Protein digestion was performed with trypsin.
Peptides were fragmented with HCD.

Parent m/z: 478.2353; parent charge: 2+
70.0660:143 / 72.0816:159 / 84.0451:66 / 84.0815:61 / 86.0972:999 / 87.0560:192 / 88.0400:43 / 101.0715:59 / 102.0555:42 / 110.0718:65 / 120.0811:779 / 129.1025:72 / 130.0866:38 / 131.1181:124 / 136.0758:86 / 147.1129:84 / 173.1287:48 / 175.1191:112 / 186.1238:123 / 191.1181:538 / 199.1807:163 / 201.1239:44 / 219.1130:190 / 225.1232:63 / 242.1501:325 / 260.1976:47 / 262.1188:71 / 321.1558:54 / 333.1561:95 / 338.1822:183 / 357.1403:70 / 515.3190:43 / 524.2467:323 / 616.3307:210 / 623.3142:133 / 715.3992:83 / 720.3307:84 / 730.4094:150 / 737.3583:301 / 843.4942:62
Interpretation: AFNVGEYR
Confidence: almost certain, 99%
Calculated mass: 954.4559 Da
Precursor mass error: +0.1 ppm
Explained intensity: 52%
Bonds covered: 5 of 7
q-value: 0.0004
Neutral mass: 954.456 Da
Marked peaks:
- y1, 175.1191
- y2, 338.1822
- y4, 524.2467
- y5, 623.3142
- y6, 737.3583
- b2, 219.1130
- b3, 333.1561
- y2-NH3, 321.1558
- y6-NH3, 720.3307
- a2, 191.1181
- FN internal, 262.1188
- imm V, 72.0816
- imm E-H2O, 84.0451
- imm N, 87.0560
- imm E, 102.0555
- imm F, 120.0811
- imm Y, 136.0758